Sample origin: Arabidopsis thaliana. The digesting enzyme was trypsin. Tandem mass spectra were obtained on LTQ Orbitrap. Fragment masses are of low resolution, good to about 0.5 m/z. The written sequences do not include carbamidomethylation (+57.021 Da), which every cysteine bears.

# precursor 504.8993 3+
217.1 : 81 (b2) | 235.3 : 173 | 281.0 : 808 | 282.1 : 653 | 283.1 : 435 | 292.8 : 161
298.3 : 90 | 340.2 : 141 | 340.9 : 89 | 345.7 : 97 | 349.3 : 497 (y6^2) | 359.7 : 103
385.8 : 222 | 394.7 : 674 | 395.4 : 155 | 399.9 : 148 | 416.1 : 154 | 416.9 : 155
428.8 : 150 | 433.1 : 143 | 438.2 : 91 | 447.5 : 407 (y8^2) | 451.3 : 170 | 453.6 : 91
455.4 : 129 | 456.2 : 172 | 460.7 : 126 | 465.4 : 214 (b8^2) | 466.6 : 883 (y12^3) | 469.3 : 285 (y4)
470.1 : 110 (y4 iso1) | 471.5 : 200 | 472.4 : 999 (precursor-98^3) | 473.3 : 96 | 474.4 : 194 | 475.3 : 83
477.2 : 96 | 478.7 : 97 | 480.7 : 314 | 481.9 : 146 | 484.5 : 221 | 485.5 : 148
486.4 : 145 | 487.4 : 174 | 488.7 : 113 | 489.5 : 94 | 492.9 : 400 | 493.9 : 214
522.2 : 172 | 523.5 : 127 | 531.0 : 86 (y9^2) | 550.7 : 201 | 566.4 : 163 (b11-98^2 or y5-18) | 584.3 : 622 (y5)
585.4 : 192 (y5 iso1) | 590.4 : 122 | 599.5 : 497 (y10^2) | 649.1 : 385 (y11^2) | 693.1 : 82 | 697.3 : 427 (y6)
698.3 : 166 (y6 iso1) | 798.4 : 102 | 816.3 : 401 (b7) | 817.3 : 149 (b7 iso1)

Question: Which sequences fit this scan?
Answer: DTVHS[+79.9663]PVLDGQHK (confidence 0.99)

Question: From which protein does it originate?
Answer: Golgin candidate 5 (GC5, Q0WVL7), residues 217 to 229; the same sequence is also encoded elsewhere (other genes: 3).

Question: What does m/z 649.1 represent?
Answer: The peak at m/z 649.1 belongs to y11^2, i.e. the last 11 residues (VHSPVLDGQHK), charge 2+.